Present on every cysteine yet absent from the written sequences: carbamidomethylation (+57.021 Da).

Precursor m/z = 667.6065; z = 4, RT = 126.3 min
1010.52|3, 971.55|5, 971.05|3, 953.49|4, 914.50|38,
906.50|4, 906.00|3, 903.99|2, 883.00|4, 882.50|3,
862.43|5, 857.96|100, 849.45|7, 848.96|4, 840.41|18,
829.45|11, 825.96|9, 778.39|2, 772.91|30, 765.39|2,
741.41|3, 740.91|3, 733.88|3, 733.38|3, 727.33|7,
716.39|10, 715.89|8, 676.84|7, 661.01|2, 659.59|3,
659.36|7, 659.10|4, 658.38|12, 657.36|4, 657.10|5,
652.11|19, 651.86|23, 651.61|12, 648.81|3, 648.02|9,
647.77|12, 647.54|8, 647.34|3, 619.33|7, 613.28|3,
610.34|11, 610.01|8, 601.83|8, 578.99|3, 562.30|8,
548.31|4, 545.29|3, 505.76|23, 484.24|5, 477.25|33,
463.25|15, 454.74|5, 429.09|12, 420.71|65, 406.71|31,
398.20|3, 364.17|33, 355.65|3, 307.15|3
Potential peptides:
1. (+43.01)-FRHENIIGINDIIRAPTIEQM(+15.99)K	70%
2. none of these	30%
Neutral mass: 2666.397 Da
Peak annotations:
| m/z | ion |
|---|---|
| 862.43 | y7 |
| 545.29 | y9++ |
| 601.83 | y10++ |
| 658.38 | y11++ |
| 715.89 | y12++ |
| 772.91 | y13++ |
| 829.45 | y14++ |
| 857.96 | y15++ |
| 914.50 | y16++ |
| 610.01 | y16+++ |
| 971.05 | y17++ |
| 484.24 | b3 |
| 613.28 | b4 |
| 307.15 | b4++ |
| 727.33 | b5 |
| 364.17 | b5++ |
| 840.41 | b6 |
| 420.71 | b6++ |
| 953.49 | b7 |
| 477.25 | b7++ |
| 1010.52 | b8 |
| 505.76 | b8++ |
| 562.30 | b9++ |
| 619.33 | b10++ |
| 676.84 | b11++ |
| 733.38 | b12++ |
| 578.99 | b14+++ |
| 740.91 | y13-CH4SO++ |
| 825.96 | y15-CH4SO++ |
| 848.96 | y15-H2O++ |
| 849.45 | y15-NH3++ |
| 882.50 | y16-CH4SO++ |
| 906.00 | y16-NH3++ |
| 355.65 | b5-NH3++ |
| 651.61 | p-CH4SO++++ |
| 610.34 | y16+++ iso1 |
| 651.86 | p-CH4SO++++ iso1 |
| 652.11 | p-CH4SO++++ iso2 |
| 716.39 | y12++ iso1 |
| 733.88 | b12++ iso1 |
| 741.41 | y13-CH4SO++ iso1 |
| 883.00 | y16-CH4SO++ iso1 |
| 906.50 | y16-NH3++ iso1 |
| 971.55 | y17++ iso1 |

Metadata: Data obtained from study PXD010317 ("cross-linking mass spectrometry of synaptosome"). The analysed material came from Mus musculus. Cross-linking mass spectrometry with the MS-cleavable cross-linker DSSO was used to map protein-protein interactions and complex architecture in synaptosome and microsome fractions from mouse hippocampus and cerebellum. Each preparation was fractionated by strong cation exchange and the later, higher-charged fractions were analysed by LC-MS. The sample: run type: fraction series; strain: C57BL/6; material: hippocampus; extract: synaptosome fraction; treatment: DSSO cross-linking; fraction: SCX fraction 19. Enzyme: trypsin. Fragment spectra were generated by CID and measured on LTQ Orbitrap Elite.